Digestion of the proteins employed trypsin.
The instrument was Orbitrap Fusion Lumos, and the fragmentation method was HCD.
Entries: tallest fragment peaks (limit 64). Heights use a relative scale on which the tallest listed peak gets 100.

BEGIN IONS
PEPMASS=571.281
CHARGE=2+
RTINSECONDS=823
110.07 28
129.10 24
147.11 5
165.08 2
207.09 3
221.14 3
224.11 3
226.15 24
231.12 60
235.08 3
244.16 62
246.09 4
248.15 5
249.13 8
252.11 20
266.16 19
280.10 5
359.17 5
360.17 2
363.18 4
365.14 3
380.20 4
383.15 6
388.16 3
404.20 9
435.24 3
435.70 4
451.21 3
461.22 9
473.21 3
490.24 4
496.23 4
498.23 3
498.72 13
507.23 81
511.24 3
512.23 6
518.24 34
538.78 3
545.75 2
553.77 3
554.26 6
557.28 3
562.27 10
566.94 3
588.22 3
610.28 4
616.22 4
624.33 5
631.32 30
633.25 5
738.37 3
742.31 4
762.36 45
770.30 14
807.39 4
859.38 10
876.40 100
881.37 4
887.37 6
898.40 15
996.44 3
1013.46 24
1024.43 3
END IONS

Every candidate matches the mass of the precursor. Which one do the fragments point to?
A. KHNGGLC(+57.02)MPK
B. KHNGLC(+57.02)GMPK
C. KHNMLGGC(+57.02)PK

The peptide is KHNMLGGC(+57.02)PK (C).

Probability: 99%
Fragment annotation:
876.40: y8
507.23: y9++
244.16: y2
762.36: y7
518.24: y5
631.32: y6
110.07: imm. H
1013.46: y9
129.10: y1-H2O
226.15: y2-H2O
252.11: int(HN)
266.16: b2
898.40: b8
498.72: y9-NH3++
859.38: y8-NH3
562.27: parent-H2O++
461.22: y4
404.20: y3
249.13: b2-NH3
383.15: int(HNM)
147.11: y1
248.15: b2-H2O
359.17: int(NML)
624.33: b5
380.20: b3
496.23: int(HNML)
246.09: int(NM)
363.18: b3-NH3
881.37: b8-NH3
738.37: b7
498.23: b9++
996.44: y9-NH3
224.11: int(HN-CO)
388.16: int(LGGC(+57.02))
511.24: b4